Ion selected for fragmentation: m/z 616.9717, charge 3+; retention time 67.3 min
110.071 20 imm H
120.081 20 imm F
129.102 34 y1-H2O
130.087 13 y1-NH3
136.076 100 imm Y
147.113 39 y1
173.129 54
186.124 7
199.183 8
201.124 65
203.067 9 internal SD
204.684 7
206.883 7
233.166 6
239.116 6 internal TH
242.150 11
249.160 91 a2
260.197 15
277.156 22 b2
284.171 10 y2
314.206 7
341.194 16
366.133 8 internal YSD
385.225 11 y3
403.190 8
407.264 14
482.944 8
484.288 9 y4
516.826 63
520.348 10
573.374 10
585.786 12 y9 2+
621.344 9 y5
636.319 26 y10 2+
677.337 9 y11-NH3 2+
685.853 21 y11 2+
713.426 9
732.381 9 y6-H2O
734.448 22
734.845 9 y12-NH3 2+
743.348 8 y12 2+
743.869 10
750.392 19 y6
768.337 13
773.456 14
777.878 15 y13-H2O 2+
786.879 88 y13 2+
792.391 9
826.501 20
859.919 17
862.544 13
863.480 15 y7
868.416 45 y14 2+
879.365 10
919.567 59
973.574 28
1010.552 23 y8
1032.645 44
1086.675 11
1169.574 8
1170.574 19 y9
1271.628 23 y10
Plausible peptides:
1) IYSDVTC(+57.02)FLEHVTHK 0.99
Monoisotopic mass: 1847.8876 Da
Backbone bonds with an ion: 14 of 14
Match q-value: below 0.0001
Protein match: Alpha-mannosidase 2 (Man2a1, P27046)
Order not shown by the fragments: none
Further peaks fit a co-eluting peptide: SLLGKDVLFLK (2+), giving b2 201.12, y2 260.20, b3 314.21, y3 407.26, y4 520.35, b7 713.43, y6 734.45, b8 826.50, y7 862.54, y8 919.57, b9 973.57, y9 1032.65

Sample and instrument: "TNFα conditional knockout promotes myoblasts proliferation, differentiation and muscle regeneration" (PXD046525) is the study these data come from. The specimen is from Mus musculus. Recorded for this sample: material: primary myoblasts; genotype: floxed control (Tnf flox); time: 2 days differentiation; extract: cytoplasmic protein fraction. The digest was prepared with trypsin. The peptide ions were fragmented by HCD; the mass spectrometer was Orbitrap Exploris 480.